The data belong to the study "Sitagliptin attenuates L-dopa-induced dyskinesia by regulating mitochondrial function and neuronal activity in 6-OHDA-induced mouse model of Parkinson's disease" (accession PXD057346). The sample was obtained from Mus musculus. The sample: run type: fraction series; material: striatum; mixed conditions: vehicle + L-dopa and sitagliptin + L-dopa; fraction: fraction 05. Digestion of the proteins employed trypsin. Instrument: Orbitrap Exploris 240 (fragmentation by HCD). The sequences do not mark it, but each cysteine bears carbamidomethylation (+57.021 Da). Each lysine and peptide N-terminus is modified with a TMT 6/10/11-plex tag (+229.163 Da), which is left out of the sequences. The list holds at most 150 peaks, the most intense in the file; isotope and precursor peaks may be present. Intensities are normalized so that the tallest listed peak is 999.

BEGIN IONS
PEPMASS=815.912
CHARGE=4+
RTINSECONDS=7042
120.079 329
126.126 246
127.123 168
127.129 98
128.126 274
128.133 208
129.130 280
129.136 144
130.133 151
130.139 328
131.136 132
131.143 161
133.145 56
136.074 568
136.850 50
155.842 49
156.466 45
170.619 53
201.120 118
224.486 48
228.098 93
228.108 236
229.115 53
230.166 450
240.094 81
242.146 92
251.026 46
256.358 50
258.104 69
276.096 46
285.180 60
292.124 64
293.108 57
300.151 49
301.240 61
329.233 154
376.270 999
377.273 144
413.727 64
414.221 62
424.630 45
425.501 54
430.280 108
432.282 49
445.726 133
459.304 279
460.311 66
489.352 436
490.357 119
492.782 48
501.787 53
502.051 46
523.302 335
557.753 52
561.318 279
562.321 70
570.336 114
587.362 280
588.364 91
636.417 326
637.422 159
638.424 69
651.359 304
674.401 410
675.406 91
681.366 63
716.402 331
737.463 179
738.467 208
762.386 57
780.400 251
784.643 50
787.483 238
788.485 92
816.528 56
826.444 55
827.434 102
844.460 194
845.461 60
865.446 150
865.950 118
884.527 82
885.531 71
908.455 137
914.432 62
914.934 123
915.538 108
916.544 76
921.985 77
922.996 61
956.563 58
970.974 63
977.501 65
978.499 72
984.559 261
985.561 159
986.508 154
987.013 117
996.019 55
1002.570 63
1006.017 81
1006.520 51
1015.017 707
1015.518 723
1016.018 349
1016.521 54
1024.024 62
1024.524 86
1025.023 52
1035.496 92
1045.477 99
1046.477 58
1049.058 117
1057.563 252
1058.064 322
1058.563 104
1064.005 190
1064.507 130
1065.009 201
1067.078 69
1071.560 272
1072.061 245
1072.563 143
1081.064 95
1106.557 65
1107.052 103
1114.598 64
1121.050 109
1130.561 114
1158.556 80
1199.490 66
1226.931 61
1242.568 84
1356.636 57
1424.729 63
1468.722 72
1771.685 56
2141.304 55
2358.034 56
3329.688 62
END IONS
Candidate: VTMILQSPS[+79.9663]FREELEGLIQEQM[+15.9949]K
ID confidence: medium, 65%
Lower-ranked matches: VTMILQS[+79.9663]PSFREELEGLIQEQM[+15.9949]K [very low, 30%]
The site of the modification is ambiguous.
Fragment ions (top candidate): immonium F at 120.079, reporter at 126.126, reporter at 127.123, reporter at 127.129, reporter at 128.126, reporter at 128.133, reporter at 129.130, reporter at 129.136, reporter at 130.133, reporter at 130.139, reporter at 131.136, reporter at 131.143, tag ion at 230.166, internal QE-H2O at 240.094, internal LQ at 242.146, internal QE at 258.104, internal QM[+15.9949] at 276.096, internal LEG at 300.151, a1 at 301.240, b1 at 329.233, y1 at 376.270, y1 13C at 377.273, b2 at 430.280, y5-H2O++ at 445.726, y2-CH4SO at 459.304, y2-CH4SO 13C at 460.311, y2 at 523.302, b3 at 561.318, b3 13C at 562.321, y3-CH4SO at 587.362, y3-CH4SO 13C at 588.364, y3 at 651.359, b4 at 674.401, b4 13C at 675.406, y4-CH4SO at 716.402, y4-H2O at 762.386, y4 at 780.400, b5 at 787.483, b5 13C at 788.485, y5-CH4SO at 844.460, y5-CH4SO 13C at 845.461, b13-H3PO4++ at 865.446, b13-H3PO4++ 13C at 865.950, y5 at 908.455, b13++ at 914.432, b13++ 13C at 914.934, b6 at 915.538, b6 13C at 916.544, b14-H3PO4++ at 921.985, b14++ at 970.974, b7-H2O at 984.559, b7-H2O 13C at 985.561, b15-H3PO4++ at 986.508, b15-H3PO4++ 13C at 987.013, b7 at 1002.570, b16-H3PO4++ at 1015.017, b16-H3PO4++ 13C at 1015.518, b16-H3PO4++ 13C2 at 1016.018, b16-H3PO4++ 13C3 at 1016.521, b15++ at 1035.496, b16++ at 1064.005, b16++ 13C at 1064.507, b16++ 13C2 at 1065.009, b17-H3PO4++ at 1071.560, b17-H3PO4++ 13C at 1072.061, b17-H3PO4++ 13C2 at 1072.563